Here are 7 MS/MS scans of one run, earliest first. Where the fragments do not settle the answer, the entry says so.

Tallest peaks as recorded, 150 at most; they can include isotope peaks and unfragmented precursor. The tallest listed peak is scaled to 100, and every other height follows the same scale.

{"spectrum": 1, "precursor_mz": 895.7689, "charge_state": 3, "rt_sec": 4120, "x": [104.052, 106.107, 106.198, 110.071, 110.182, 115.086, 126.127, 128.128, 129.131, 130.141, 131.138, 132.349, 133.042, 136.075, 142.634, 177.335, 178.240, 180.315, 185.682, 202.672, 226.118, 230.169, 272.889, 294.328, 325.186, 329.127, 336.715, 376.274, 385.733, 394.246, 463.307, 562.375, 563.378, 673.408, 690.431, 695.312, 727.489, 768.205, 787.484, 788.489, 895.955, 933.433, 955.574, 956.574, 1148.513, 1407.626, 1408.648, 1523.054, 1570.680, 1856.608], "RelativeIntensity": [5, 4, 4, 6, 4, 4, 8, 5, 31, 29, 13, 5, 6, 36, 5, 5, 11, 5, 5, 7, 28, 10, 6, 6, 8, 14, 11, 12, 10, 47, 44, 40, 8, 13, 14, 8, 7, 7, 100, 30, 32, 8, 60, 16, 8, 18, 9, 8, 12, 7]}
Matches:
  LLEGDHGPNTGGMGAYC(+57.02)PAPQVSK(+229.16) (90%)
Chemical formula: C112[13C]4H182N31[15N]O37S2
Bond coverage: 9 of 23
Taxon: Felis catus
Assignments:
Imm-M: 104.052
Imm-H: 110.071
reporter ion: 126.127
reporter ion: 128.128
reporter ion: 129.131
reporter ion: 130.141
reporter ion: 131.138
Imm-C(cam): 133.042
Imm-Y: 136.075
int. PQ: 226.118
whole tag: 230.169
int. PQV: 325.186
int. C(+57.02)PA: 329.127
y4-H2O 2+: 336.715
y1: 376.274
y5-NH3 2+: 385.733
y5 2+: 394.246
y2: 463.307
y3: 562.375
y3 M+1: 563.378
y4-NH3: 673.408
y4: 690.431
b15-H2O 2+: 695.312
y5: 787.484
y5 M+1: 788.489
b9: 933.433
y7: 955.574
y7 M+1: 956.574
b15: 1407.626
b16: 1570.680

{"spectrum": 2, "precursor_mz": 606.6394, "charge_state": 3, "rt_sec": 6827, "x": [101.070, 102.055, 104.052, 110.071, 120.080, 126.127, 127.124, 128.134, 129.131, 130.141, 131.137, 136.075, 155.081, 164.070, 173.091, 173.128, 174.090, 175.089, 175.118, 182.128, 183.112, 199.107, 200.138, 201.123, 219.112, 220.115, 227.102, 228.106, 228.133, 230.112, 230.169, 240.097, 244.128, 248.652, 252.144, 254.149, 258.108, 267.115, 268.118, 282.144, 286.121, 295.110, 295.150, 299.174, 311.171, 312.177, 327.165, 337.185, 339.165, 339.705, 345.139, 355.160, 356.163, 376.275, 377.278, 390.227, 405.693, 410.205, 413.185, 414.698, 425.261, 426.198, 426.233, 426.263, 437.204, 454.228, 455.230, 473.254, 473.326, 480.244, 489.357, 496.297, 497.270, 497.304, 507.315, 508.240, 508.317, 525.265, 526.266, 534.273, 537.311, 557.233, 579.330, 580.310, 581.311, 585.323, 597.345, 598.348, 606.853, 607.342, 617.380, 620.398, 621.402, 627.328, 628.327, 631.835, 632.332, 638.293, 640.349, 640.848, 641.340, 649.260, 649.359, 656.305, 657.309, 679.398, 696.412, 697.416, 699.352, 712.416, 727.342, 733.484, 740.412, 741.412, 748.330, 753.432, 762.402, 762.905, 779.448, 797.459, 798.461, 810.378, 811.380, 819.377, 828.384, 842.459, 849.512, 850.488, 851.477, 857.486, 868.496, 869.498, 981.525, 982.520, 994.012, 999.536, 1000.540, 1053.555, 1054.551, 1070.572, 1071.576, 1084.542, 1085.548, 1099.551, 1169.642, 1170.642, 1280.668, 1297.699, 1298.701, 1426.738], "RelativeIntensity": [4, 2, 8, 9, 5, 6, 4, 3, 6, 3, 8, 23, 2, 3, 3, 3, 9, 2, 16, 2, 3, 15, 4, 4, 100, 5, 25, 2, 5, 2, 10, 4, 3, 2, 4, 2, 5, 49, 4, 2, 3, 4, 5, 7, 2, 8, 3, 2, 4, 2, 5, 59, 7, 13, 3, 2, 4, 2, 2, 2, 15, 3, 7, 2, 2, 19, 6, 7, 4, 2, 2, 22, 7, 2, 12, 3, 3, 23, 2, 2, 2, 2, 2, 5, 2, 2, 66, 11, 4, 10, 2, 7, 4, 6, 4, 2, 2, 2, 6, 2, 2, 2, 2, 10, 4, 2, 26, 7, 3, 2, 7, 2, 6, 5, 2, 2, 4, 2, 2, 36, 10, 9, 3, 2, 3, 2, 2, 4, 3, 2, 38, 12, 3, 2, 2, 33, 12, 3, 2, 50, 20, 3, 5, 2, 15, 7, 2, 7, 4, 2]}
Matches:
  YMPEQVAMATVTALHR (99%)
Chemical formula: C79H128N22O23S2
Bond coverage: 14 of 15
Taxon: Felis catus
Assignments:
Imm-Q: 101.070
Imm-E: 102.055
Imm-M: 104.052
Imm-H: 110.071
reporter ion: 126.127
reporter ion: 127.124
reporter ion: 128.134
reporter ion: 129.131
reporter ion: 130.141
reporter ion: 131.137
Imm-Y: 136.075
int. AT-H2O: 155.081
int. AT: 173.091
int. TV-CO: 173.128
y1: 175.118
int. TV-H2O: 183.112
int. PE-CO: 199.107
int. QV-CO: 200.138
int. TV: 201.123
int. PE: 227.102
int. PE M+1: 228.106
int. QV: 228.133
int. EQ-CO: 230.112
int. EQ-H2O: 240.097
y4 2+: 248.652
int. EQ: 258.108
a2: 267.115
a2 M+1: 268.118
b2: 295.110
y2-NH3: 295.150
y5 2+: 299.174
y2: 312.177
y6-H2O 2+: 339.705
int. PEQ: 355.160
int. PEQ M+1: 356.163
y7-H2O 2+: 390.227
y3: 425.261
y3 M+1: 426.263
int. PEQV: 454.228
int. PEQV M+1: 455.230
y4: 496.297
y4 M+1: 497.304
int. PEQVA: 525.265
int. PEQVA M+1: 526.266
y5-H2O: 579.330
y11 2+: 585.323
y5: 597.345
y5 M+1: 598.348
y12-H2O 2+: 640.349
y12-H2O 2+ M+1: 640.848
b5: 649.260
y12 2+: 649.359
int. PEQVAM: 656.305
int. PEQVAM M+1: 657.309
y6: 696.412
y6 M+1: 697.416
b6: 748.330
y14 2+: 762.402
y14 2+ M+1: 762.905
y7-H2O: 779.448
y7: 797.459
y7 M+1: 798.461
y8-H2O: 850.488
y8-NH3: 851.477
y8: 868.496
y8 M+1: 869.498
y9-H2O: 981.525
y9-H2O M+1: 982.520
y9: 999.536
y9 M+1: 1000.540
y10-NH3: 1053.555
y10-NH3 M+1: 1054.551
y10: 1070.572
y10 M+1: 1071.576
y11: 1169.642
y11 M+1: 1170.642
y12-NH3: 1280.668
y12: 1297.699
y12 M+1: 1298.701
y13: 1426.738

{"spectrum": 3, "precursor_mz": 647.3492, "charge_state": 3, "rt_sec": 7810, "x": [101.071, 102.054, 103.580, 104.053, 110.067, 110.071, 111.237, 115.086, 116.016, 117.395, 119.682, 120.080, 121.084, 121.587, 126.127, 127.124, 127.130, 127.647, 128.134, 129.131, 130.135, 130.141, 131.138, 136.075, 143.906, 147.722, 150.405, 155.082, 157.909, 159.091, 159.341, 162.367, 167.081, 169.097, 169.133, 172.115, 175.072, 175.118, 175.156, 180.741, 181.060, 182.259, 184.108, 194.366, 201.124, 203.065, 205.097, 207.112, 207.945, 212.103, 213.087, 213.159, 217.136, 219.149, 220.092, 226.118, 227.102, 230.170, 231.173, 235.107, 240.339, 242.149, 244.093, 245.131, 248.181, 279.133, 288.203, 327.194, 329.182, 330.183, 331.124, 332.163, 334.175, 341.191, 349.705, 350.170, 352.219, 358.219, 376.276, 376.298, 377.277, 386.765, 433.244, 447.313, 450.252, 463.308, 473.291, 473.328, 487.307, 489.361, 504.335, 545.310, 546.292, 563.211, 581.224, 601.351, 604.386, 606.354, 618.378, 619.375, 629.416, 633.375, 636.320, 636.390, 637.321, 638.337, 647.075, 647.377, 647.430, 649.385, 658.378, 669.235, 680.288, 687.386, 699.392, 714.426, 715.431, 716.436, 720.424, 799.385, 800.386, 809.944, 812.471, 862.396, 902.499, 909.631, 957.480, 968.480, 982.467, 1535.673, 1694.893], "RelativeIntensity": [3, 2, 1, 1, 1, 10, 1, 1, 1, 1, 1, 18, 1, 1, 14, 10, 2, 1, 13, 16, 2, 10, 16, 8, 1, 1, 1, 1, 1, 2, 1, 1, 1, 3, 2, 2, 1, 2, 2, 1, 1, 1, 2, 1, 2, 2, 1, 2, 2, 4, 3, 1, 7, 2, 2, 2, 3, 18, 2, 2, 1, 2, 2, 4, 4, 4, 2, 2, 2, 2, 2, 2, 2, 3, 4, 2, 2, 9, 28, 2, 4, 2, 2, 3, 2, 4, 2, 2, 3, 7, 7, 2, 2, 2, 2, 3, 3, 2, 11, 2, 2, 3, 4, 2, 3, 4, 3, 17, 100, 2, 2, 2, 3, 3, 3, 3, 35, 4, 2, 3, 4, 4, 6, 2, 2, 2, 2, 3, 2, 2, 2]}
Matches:
  SDQSYVISFVVPNQK(+229.16) (99%)
Chemical formula: C85[13C]4H139N20[15N]O27
Bond coverage: 8 of 14
Taxon: Felis catus
Assignments:
Imm-Q: 101.071
Imm-F: 120.080
Imm-F M+1: 121.084
reporter ion: 126.127
reporter ion: 127.124
reporter ion: 127.130
reporter ion: 128.134
reporter ion: 129.131
reporter ion: 130.135
reporter ion: 130.141
reporter ion: 131.138
Imm-Y: 136.075
a2: 175.072
b2: 203.065
whole tag: 230.170
whole tag M+1: 231.173
b3: 331.124
int. SYV-H2O: 332.163
int. SFV: 334.175
y4-NH3 2+: 349.705
int. SYV: 350.170
y4 2+: 358.219
y1: 376.276
y1 M+1: 377.277
int. SFVV: 433.244
y2-NH3: 487.307
y2: 504.335
b5-H2O: 563.211
b5: 581.224
y3-NH3: 601.351
y3: 618.378
b6: 680.288
y4: 715.431
y4 M+1: 716.436
b8-H2O: 862.396

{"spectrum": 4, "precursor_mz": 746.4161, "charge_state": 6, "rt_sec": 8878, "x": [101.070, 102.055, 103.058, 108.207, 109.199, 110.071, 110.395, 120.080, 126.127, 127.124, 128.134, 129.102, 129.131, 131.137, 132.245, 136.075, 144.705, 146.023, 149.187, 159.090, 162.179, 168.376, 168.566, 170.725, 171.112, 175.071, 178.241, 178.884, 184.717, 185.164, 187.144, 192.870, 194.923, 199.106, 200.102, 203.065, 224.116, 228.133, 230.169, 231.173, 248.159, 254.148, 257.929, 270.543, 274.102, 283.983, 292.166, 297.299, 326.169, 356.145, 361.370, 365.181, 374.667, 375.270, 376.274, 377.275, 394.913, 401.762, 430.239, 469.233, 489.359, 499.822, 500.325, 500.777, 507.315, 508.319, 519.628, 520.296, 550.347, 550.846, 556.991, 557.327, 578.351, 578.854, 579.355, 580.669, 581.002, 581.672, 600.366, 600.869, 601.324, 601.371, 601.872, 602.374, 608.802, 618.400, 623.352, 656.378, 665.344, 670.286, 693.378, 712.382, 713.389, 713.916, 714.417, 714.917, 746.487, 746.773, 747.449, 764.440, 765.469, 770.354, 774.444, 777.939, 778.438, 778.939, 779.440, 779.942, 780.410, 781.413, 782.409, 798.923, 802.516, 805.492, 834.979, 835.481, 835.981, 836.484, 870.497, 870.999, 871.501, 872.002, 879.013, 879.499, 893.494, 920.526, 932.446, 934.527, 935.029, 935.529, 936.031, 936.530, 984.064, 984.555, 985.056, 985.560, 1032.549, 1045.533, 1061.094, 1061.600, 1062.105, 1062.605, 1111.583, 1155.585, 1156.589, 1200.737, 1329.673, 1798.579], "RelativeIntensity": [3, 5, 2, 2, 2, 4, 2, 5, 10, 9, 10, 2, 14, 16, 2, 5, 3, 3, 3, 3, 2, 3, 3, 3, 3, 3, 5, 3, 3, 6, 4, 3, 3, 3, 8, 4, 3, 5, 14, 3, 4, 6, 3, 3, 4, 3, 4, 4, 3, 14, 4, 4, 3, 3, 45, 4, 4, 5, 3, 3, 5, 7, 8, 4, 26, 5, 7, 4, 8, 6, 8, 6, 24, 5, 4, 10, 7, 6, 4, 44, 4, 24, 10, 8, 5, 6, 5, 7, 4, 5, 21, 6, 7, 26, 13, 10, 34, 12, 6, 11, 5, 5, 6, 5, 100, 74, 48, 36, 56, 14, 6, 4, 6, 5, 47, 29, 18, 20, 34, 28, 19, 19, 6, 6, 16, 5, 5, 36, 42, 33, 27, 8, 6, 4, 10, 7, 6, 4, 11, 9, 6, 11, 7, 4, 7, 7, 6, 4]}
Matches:
  (+229.16)-QSK(+229.16)PVTTPEEIAQVATISAN(+0.98)GDK(+229.16)EIGNIISDAMK(+229.16) (75%)
  (+229.16)-QSK(+229.16)PVTTPEEIAQVATISANGDK(+229.16)EIGN(+0.98)IISDAMK(+229.16) (10%)
  anything else (15%)
These differ only in where the modification sits.
Taxon: Felis catus
Assignments (top candidate):
Imm-Q: 101.070
Imm-E: 102.055
reporter ion: 126.127
reporter ion: 127.124
reporter ion: 128.134
reporter ion: 129.131
reporter ion: 131.137
int. VA: 171.112
int. SD-CO: 175.071
int. TP: 199.106
int. AQ: 200.102
int. SD: 203.065
int. QV: 228.133
whole tag: 230.169
whole tag M+1: 231.173
int. SAN(+0.98): 274.102
int. PEE: 356.145
y1: 376.274
y1 M+1: 377.275
b3 2+: 401.762
b5 2+: 499.822
b5 2+ M+1: 500.325
y2: 507.315
y2 M+1: 508.319
b6 2+: 550.347
b6 2+ M+1: 550.846
y3: 578.351
y3 M+1: 579.355
b7 2+: 600.869
b7 2+ M+1: 601.371
b7 2+ M+2: 601.872
b7 2+ M+3: 602.374
y4: 693.378
y16 3+: 712.382
b9 2+: 713.916
b9 2+ M+1: 714.417
b9 2+ M+2: 714.917
b10 2+: 778.438
b10 2+ M+1: 778.939
b10 2+ M+2: 779.440
b10 2+ M+3: 779.942
y5: 780.410
y5 M+1: 781.413
b3: 802.516
b11 2+: 834.979
b11 2+ M+1: 835.481
b11 2+ M+2: 835.981
b11 2+ M+3: 836.484
b12 2+: 870.497
b12 2+ M+1: 870.999
b12 2+ M+2: 871.501
b12 2+ M+3: 872.002
y6: 893.494
b13 2+: 934.527
b13 2+ M+1: 935.029
b13 2+ M+2: 935.529
b13 2+ M+3: 936.031
b14 2+: 984.064
y15 2+: 1032.549
b16-H2O 2+: 1061.094
b16-H2O 2+ M+1: 1061.600
b16-H2O 2+ M+2: 1062.105
b16-H2O 2+ M+3: 1062.605
y17 2+: 1111.583
b7: 1200.737

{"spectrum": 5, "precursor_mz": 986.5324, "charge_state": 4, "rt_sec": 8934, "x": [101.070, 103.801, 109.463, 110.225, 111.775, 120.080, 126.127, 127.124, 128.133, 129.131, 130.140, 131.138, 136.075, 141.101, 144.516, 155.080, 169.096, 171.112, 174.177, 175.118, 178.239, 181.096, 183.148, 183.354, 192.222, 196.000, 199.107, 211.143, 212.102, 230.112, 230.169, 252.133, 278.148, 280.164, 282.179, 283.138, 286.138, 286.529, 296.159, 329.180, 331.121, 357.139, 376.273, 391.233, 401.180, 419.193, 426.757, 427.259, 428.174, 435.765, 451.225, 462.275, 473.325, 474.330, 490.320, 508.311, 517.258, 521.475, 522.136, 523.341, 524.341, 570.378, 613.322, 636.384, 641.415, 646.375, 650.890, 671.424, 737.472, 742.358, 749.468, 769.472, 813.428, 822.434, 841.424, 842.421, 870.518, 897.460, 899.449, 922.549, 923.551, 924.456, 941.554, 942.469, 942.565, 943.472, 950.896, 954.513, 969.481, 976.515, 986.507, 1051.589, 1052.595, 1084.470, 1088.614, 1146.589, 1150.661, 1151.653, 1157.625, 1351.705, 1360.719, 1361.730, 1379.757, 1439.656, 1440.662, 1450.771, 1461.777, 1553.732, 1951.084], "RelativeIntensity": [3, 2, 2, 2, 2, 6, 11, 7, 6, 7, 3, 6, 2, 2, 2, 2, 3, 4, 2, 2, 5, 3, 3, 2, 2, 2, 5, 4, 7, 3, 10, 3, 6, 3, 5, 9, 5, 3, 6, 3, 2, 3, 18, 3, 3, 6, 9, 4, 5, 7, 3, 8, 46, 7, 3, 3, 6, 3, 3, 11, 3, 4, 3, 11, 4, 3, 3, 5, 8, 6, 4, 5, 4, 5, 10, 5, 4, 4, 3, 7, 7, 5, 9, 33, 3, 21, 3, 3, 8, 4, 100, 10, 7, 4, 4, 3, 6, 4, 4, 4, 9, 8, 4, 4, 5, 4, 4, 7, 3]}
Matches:
  (+229.16)-VIQAQTAFSANPANPAILSEASAPISQDGNLYPK(+229.16) at M+1 (85%)
  anything else (15%)
Chemical formula: C170[13C]8H283N43[15N]2O55
Bond coverage: 11 of 33
Taxon: Felis catus
Assignments:
Imm-Q: 101.070
Imm-F: 120.080
reporter ion: 126.127
reporter ion: 127.124
reporter ion: 128.133
reporter ion: 129.131
reporter ion: 130.140
reporter ion: 131.138
Imm-Y: 136.075
int. ASA-H2O: 212.102
int. ASA: 230.112
whole tag: 230.169
int. PAI: 282.179
int. ANP: 283.138
int. ISQ: 329.180
int. SQD: 331.121
y1: 376.273
int. PANPA: 451.225
y2: 473.325
y2 M+1: 474.330
b3: 570.378
y3: 636.384
b4: 641.415
y4: 749.468
b5: 769.472
b6: 870.518
b7-H2O: 923.551
b7: 941.554
b7 M+1: 942.565
b8: 1088.614
y8-NH3: 1146.589
b9-H2O: 1157.625
b11: 1360.719
b11 M+1: 1361.730

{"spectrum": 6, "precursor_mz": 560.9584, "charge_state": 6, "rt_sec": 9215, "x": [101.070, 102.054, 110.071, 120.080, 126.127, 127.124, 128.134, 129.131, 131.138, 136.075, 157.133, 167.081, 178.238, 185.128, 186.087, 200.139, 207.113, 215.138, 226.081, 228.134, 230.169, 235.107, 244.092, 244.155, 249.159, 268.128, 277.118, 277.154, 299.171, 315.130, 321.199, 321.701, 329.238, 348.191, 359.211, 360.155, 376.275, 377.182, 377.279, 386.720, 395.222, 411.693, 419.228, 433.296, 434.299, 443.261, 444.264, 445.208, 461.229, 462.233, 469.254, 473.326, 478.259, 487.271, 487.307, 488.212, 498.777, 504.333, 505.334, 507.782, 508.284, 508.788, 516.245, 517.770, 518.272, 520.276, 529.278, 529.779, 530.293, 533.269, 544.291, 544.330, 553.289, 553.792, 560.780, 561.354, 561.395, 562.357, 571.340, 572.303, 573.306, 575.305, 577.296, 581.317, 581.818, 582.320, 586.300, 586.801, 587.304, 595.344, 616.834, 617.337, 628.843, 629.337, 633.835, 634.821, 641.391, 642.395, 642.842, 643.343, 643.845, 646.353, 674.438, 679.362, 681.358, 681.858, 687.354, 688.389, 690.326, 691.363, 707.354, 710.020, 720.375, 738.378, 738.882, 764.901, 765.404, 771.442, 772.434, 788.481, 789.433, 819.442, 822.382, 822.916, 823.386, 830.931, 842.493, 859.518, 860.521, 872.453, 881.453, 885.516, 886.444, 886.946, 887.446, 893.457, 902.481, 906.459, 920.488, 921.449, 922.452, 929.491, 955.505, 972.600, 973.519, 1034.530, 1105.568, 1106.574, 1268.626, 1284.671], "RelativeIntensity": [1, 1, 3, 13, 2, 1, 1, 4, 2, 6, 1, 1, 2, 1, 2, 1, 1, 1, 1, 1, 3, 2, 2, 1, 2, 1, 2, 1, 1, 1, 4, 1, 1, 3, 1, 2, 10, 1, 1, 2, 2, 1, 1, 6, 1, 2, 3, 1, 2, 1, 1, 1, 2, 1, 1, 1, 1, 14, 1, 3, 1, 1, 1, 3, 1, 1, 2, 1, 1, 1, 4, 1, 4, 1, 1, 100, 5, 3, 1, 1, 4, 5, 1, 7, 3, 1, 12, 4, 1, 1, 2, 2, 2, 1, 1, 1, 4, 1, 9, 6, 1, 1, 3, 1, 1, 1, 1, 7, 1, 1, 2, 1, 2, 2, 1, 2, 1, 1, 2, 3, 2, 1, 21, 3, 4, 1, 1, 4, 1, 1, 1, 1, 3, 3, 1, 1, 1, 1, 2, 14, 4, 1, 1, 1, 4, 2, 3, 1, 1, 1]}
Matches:
  (+229.16)-VDEFVTHNLPFDQINEAFELMHAGK(+229.16) at M+1 (99%)
Chemical formula: C147[13C]8H233N35[15N]2O44S
Bond coverage: 23 of 24
Taxon: Felis catus
Assignments:
Imm-Q: 101.070
Imm-E: 102.054
Imm-H: 110.071
Imm-F: 120.080
reporter ion: 126.127
reporter ion: 127.124
reporter ion: 128.134
reporter ion: 129.131
reporter ion: 131.138
int. NL-CO: 200.139
int. NL: 228.134
whole tag: 230.169
int. DQ: 244.092
y3-NH3 2+: 244.155
int. EF: 277.118
int. NEA: 315.130
y4 2+: 321.199
y4 2+ M+1: 321.701
b1: 329.238
int. FVT: 348.191
int. PFD: 360.155
y1: 376.275
y1 M+1: 377.279
y5 2+: 386.720
y2: 433.296
y2 M+1: 434.299
y6 2+: 443.261
b2: 444.264
y3-NH3: 487.307
int. PFDQ: 488.212
y7-H2O 2+: 498.777
y3: 504.333
y3 M+1: 505.334
y7 2+: 507.782
y7 2+ M+1: 508.284
y7 2+ M+2: 508.788
b7-H2O 2+: 520.276
b7 2+: 529.278
b7 2+ M+1: 529.779
b3: 573.306
b8-H2O 2+: 577.296
y8 2+: 581.317
y8 2+ M+1: 581.818
y8 2+ M+2: 582.320
b8 2+: 586.300
b8 2+ M+1: 586.801
b8 2+ M+2: 587.304
y9 2+: 616.834
y9 2+ M+1: 617.337
b9-H2O 2+: 633.835
y4: 641.391
y4 M+1: 642.395
b9 2+: 642.842
b9 2+ M+1: 643.343
b9 2+ M+2: 643.845
y10 2+: 681.358
y10 2+ M+1: 681.858
b10 2+: 691.363
b4: 720.375
y11 2+: 738.378
y11 2+ M+1: 738.882
b11 2+: 764.901
b11 2+ M+1: 765.404
y5: 772.434
b5: 819.442
y6: 885.516
b13 2+: 886.444
b13 2+ M+1: 886.946
b13 2+ M+2: 887.446
b6-H2O: 902.481
b6: 920.488
b9: 1284.671

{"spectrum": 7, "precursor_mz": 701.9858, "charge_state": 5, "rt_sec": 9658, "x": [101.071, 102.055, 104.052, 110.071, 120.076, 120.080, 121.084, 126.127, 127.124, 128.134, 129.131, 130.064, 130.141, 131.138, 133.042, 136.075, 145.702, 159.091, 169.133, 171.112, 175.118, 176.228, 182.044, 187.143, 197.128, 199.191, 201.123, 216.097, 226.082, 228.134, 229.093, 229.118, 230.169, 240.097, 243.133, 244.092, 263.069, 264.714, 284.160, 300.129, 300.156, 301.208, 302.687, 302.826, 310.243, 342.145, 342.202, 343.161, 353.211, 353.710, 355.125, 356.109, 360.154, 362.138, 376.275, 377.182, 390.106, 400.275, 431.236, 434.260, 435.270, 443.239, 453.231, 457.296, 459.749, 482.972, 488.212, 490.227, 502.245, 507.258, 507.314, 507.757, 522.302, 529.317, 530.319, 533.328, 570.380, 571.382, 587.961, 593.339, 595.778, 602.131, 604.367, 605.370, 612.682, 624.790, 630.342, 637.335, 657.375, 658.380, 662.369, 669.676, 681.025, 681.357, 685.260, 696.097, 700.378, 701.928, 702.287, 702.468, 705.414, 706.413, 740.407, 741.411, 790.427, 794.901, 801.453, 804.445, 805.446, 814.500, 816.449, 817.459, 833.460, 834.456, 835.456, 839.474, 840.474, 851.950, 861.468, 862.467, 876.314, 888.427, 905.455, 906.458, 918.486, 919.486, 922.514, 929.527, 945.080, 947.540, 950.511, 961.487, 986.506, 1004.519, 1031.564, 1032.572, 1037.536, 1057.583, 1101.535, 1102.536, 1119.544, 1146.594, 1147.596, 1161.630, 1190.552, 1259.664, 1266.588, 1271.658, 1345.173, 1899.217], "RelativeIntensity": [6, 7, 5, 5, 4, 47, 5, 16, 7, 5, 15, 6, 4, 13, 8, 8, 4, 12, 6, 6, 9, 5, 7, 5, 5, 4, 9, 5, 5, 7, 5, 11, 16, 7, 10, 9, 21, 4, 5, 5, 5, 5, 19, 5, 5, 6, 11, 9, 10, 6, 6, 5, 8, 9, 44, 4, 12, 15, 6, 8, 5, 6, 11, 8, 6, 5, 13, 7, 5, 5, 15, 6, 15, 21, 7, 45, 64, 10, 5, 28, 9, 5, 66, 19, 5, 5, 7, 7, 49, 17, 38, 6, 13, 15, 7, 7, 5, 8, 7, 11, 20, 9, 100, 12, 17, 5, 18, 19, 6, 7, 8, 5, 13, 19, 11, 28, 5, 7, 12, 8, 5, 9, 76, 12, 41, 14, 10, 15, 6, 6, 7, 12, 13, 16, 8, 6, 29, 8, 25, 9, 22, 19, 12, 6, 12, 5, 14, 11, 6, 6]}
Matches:
  (+229.16)-AVEQFGGIDILVNNASAISLTNTLETPMK(+229.16) at M+1 (90%)
Chemical formula: C149[13C]8H260N36[15N]2O49S
Bond coverage: 15 of 28
Taxon: Felis catus
Assignments:
Imm-Q: 101.071
Imm-E: 102.055
Imm-M: 104.052
Imm-F: 120.080
Imm-F M+1: 121.084
reporter ion: 126.127
reporter ion: 127.124
reporter ion: 128.134
reporter ion: 129.131
reporter ion: 130.141
reporter ion: 131.138
int. GGI: 228.134
whole tag: 230.169
int. NNA: 300.129
b1: 301.208
y3 2+: 302.687
int. IDI: 342.202
int. GGID: 343.161
y4 2+: 353.211
y4 2+ M+1: 353.710
y1: 376.275
b2: 400.275
y2: 507.314
b3: 529.317
b3 M+1: 530.319
y3: 604.367
y3 M+1: 605.370
b4: 657.375
b4 M+1: 658.380
y4: 705.414
y4 M+1: 706.413
b5: 804.445
b5 M+1: 805.446
y5-H2O: 816.449
y5-H2O M+1: 817.459
y5: 834.456
y5 M+1: 835.456
b6: 861.468
b6 M+1: 862.467
b7: 918.486
b7 M+1: 919.486
y6-H2O: 929.527
y6: 947.540
b8: 1031.564
b8 M+1: 1032.572
b9: 1146.594
b9 M+1: 1147.596

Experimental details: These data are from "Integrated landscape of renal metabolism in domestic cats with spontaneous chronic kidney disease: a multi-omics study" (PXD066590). Organism of origin: Felis catus. Sample details: material: kidney cortex. The digestion used trypsin. Measured on Orbitrap Fusion Lumos.